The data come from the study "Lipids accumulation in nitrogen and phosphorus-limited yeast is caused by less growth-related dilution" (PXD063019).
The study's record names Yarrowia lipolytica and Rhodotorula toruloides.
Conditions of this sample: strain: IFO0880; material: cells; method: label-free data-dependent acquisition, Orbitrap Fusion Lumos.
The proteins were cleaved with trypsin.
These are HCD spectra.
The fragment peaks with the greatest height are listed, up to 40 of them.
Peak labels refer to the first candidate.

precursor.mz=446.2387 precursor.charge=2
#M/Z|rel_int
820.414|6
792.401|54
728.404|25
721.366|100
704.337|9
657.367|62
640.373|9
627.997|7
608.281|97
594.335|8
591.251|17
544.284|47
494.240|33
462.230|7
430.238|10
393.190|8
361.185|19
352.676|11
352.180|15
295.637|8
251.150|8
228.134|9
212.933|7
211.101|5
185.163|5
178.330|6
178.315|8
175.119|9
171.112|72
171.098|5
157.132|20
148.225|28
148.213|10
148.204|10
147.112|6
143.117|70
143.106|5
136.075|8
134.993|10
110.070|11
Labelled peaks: 175.12 is y1 +R; 393.19 is y3 +M[+15.9949]A; 494.24 is y4 +T; 608.28 is y5 +N; 721.37 is y6 +L; 361.19 is y6++; 792.40 is y7 +A; 171.11 is b2 +VA; 430.24 is y4-CH4SO; 544.28 is y5-CH4SO; 591.25 is y5-NH3; 295.64 is y5-H2O++; 657.37 is y6-CH4SO; 704.34 is y6-NH3; 352.18 is y6-H2O++; 352.68 is y6-NH3++; 728.40 is y7-CH4SO; 143.12 is a2; 228.13 is int. LN
Likeliest peptide: VALNTM[+15.9949]AR 99%
Modifications: oxidation on M6
Formula: C36H66N12O12S
Theoretical neutral mass: 890.4644 Da
Mass error: -1.7 ppm
Share of listed intensity explained: 78%
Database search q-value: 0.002
Neutral mass: 890.463 Da
Stretches of unproven order: M6-A7